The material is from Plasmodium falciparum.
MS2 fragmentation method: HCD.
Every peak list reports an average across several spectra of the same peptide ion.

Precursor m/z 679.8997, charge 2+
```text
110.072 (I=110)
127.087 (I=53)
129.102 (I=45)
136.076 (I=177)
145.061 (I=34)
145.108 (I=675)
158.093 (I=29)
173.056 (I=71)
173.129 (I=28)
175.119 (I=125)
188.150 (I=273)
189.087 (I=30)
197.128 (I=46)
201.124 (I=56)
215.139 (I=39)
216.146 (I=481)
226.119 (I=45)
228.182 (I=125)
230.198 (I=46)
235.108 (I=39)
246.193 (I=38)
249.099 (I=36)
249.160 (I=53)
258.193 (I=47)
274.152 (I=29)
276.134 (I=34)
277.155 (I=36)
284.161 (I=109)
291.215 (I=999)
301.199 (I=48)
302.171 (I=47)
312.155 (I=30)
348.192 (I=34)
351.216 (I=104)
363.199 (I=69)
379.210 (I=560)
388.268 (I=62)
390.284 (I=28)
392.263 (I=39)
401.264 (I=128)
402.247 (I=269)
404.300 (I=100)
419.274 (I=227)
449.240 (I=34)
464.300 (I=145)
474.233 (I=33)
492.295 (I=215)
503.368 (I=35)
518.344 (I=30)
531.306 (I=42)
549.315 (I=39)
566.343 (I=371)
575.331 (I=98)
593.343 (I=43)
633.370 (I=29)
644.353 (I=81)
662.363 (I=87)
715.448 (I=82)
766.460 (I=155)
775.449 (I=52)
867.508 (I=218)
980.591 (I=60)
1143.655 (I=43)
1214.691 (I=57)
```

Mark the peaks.
291.22 -> y1 +K[+144.1021], 419.27 -> y2 +Q, 566.34 -> y3 +F, 766.46 -> y5 +SL, 867.51 -> y6 +T, 980.59 -> y7 +I, 1143.66 -> y8 +Y, 216.15 -> b1 +[+144.1021]-A, 379.21 -> b2 +Y, 492.30 -> b3 +I, 593.34 -> b4 +T, 401.26 -> y2-H2O, 402.25 -> y2-NH3, 549.32 -> y3-NH3, 575.33 -> b4-H2O, 662.36 -> b5-H2O, 775.45 -> b6-H2O, 188.15 -> a1, 351.22 -> a2, 464.30 -> a3, 173.13 -> int(SL-CO), 189.09 -> int(TS), 197.13 -> int(IT-H2O), 201.12 -> int(SL), 215.14 -> int(IT), 249.16 -> int(YI-CO), 276.13 -> int(FQ), 277.16 -> int(YI), 284.16 -> int(ITS-H2O), 302.17 -> int(ITS), 348.19 -> int(SLF), 449.24 -> int(TSLF), 136.08 -> imm(Y), 145.11 -> whole tag

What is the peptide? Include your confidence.
[+144.1021]-AYITSLFQK[+144.1021] (99%)

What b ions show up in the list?
b1, b2, b3 and b4.

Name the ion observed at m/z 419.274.
The signal at m/z 419.274 corresponds to y2, namely the last 2 residues (QK), charge 1+.

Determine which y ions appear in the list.
y1, y2, y3, y5, y6, y7 and y8.